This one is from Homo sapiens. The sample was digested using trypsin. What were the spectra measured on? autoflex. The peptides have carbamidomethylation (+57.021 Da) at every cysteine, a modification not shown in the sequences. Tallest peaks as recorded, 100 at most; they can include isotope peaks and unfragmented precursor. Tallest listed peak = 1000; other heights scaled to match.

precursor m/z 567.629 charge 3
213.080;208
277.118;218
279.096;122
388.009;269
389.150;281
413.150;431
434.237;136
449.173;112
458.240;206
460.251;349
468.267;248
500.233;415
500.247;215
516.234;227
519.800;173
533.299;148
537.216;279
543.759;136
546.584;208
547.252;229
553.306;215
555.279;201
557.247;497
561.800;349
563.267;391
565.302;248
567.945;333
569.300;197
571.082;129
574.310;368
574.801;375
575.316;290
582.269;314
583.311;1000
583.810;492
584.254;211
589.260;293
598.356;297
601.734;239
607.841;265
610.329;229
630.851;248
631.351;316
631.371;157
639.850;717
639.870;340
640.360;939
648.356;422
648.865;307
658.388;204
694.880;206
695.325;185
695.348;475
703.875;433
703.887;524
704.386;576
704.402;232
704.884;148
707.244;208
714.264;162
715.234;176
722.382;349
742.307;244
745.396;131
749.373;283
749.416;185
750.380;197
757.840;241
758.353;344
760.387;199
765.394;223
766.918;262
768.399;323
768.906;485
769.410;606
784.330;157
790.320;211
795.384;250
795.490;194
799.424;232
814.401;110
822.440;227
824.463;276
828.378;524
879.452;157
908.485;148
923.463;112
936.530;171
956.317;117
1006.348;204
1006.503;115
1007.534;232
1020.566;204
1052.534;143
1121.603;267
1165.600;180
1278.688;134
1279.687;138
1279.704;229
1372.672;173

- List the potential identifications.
  KIENISHLTELQEF
Confidence: 0.98

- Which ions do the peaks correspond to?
  y7 = 879.452 | b5 = 598.356 | b7 +SH = 822.440 | b8++ +L = 468.267 | b10 +TE = 1165.600 | b10++ = 583.311 | b11 +L = 1278.688 | b11++ = 639.850 | b12++ +Q = 703.887 | b13++ +E = 768.399 | y2-H2O = 277.118 | y8-NH3++ = 500.247 | y9-NH3++ = 543.759 | b10-H2O++ = 574.310 | b10-NH3++ = 574.801 | b11-H2O++ = 630.851 | b11-NH3++ = 631.351 | b12-H2O++ = 694.880 | int(ELQE) = 500.233 | b10++ isotope = 583.810 | b12++ isotope = 704.386 | b12++ 2nd isotope = 704.884 | b13++ isotope = 768.906 | b13++ 2nd isotope = 769.410 | b11 isotope = 1279.687

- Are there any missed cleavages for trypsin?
  Total missed: 1 (after K1).

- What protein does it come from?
  Protein phosphatase 1 regulatory subunit 7 (PPP1R7, Q15435), residues 288 to 301.